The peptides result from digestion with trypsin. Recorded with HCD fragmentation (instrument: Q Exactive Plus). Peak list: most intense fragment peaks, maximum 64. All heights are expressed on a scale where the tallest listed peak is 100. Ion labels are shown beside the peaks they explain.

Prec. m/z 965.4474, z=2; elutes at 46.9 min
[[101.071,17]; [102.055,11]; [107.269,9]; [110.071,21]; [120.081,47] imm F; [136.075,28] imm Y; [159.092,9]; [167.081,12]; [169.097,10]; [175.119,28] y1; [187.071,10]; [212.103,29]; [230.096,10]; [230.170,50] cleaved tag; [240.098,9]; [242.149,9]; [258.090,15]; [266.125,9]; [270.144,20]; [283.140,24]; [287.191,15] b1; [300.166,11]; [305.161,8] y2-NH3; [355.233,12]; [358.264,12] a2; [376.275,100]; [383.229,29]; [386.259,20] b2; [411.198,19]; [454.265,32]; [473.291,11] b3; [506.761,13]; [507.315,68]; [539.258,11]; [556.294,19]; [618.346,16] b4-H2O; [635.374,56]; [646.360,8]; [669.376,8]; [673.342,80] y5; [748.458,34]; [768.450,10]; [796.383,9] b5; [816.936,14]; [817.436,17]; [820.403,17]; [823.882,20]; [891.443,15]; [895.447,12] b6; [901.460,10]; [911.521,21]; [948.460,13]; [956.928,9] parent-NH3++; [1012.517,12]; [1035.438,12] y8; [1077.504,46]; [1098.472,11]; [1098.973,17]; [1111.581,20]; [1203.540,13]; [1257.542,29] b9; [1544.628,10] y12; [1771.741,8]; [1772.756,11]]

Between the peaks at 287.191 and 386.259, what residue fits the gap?
The residue matching the gap of 99.068 is valine (V), residue mass 99.068.

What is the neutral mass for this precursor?
With 1.00728 as the proton mass, (m/z − 1.00728) × 2 = 1928.880 Da.

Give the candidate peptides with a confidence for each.
(+229.16)-GVSYC(+57.02)VSC(+57.02)DGFFFR, probability 0.99